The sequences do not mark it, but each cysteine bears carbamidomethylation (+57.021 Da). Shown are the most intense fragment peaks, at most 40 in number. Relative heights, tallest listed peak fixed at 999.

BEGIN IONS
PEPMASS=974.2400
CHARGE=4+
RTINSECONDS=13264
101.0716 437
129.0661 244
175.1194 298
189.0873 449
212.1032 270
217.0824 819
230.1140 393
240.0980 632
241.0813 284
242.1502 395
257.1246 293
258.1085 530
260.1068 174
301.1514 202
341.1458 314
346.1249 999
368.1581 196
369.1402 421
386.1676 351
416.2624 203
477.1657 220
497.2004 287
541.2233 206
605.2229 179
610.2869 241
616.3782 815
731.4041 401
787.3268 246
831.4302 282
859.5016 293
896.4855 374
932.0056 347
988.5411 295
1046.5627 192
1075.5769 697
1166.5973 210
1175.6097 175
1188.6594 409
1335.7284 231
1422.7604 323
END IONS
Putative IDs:
#1 SEEMQTVQQEQLLQETQALQQSFLSEKDSLLQR selected as M+1 (85%)
Monoisotopic mass: 3891.9160 Da | Matched intensity: 85% | Protein's organism: Homo sapiens | Neutral mass: 3892.931 Da (M+1 peak) | Residues whose order the peaks leave open: S1-E2, T6-E15, T16-Q17, L19-Q21, S29-L30, L31-Q32
Labelled peaks:
101.0716: imm(Q)
175.1194: y1
189.0873: a2
212.1032: int. QT-H2O
217.0824: b2
230.1140: int. QT
240.0980: int. QE-H2O
242.1502: int. QL
257.1246: int. QQ
258.1085: int. QE
260.1068: int. MQ
301.1514: int. TQA
346.1249: b3
368.1581: int. QQE-H2O
386.1676: int. QQE
416.2624: y3
477.1657: b4
605.2229: b5
616.3782: y5
731.4041: y6
787.3268: b7-H2O
831.4302: y14-NH3^2+
859.5016: y7
896.4855: y15^2+
932.0056: y16^2+
988.5411: y8
1046.5627: y18^2+
1075.5769: y9
1166.5973: y20-NH3^2+
1188.6594: y10
1335.7284: y11
1422.7604: y12

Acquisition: The sample material stems from Homo sapiens. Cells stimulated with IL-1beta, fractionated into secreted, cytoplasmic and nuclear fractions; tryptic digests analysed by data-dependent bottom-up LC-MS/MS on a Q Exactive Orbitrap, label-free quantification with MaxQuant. The digesting enzyme was trypsin. The data were collected using HCD fragmentation.